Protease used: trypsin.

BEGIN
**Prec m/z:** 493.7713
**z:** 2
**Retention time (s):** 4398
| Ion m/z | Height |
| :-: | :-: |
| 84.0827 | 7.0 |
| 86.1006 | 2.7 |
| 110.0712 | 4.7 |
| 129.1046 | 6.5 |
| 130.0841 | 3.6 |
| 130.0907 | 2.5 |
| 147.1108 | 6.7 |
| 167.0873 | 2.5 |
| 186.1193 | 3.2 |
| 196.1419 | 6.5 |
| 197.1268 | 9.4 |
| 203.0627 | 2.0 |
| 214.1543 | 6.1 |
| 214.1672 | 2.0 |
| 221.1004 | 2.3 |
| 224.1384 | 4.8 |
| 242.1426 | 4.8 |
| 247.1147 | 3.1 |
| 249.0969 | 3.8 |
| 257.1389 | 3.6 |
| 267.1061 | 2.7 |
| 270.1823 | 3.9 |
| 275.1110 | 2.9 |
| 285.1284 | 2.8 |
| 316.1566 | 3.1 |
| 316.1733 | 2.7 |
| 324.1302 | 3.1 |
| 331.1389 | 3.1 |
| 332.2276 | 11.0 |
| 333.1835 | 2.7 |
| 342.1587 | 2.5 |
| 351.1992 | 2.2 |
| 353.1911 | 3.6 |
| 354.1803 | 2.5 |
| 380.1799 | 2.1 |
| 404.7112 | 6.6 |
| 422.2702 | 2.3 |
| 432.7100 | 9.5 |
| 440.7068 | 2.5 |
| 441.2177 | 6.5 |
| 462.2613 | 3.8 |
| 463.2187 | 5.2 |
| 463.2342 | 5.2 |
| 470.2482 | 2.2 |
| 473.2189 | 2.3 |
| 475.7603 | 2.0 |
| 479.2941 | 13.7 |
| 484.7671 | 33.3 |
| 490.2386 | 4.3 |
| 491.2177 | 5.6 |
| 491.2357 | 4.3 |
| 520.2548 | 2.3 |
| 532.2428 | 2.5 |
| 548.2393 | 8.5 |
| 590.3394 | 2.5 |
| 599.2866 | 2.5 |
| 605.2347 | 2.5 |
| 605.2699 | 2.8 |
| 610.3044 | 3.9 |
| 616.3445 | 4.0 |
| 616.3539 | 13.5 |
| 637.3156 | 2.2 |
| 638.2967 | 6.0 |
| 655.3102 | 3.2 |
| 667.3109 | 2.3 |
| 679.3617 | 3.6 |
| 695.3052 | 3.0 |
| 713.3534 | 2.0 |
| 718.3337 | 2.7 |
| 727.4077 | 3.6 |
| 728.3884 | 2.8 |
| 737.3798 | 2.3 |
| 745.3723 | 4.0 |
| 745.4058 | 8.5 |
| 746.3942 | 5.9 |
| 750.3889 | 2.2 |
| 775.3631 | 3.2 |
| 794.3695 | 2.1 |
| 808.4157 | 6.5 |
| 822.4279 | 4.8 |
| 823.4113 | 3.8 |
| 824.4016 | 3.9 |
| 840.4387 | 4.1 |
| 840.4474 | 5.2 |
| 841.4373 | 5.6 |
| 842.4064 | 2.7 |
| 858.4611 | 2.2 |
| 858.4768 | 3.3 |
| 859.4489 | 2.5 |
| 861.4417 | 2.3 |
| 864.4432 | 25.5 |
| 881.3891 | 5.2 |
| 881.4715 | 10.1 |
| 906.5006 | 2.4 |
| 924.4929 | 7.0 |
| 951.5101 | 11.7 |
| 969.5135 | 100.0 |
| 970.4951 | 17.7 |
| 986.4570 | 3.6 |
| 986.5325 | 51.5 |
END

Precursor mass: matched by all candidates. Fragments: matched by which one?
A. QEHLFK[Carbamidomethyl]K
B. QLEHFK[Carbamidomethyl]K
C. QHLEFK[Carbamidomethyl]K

Answer: B (QLEHFK[Carbamidomethyl]K). Matched ions (b and y): 6 for A, 8 for B and 6 for C.

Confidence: high
Interpreted peaks: {"110.07": "Imm-H", "130.08": "y_1-NH3", "147.11": "y_1", "214.15": "a_2", "224.14": "b_2-H2O", "332.23": "y_2", "462.26": "y_3-NH3", "470.25": "HFK[Carbamidomethyl] internal", "479.29": "y_3", "484.77": "p-H2O²⁺", "490.24": "b_4-H2O", "491.22": "b_4-NH3", "599.29": "EHFK[Carbamidomethyl] internal", "616.35": "y_4", "637.32": "b_5-H2O", "638.30": "b_5-NH3", "655.31": "b_5", "745.41": "y_5", "822.43": "b_6-H2O", "823.41": "b_6-NH3", "840.44": "b_6", "841.44": "y_6-NH3", "858.48": "y_6", "986.53": "p"}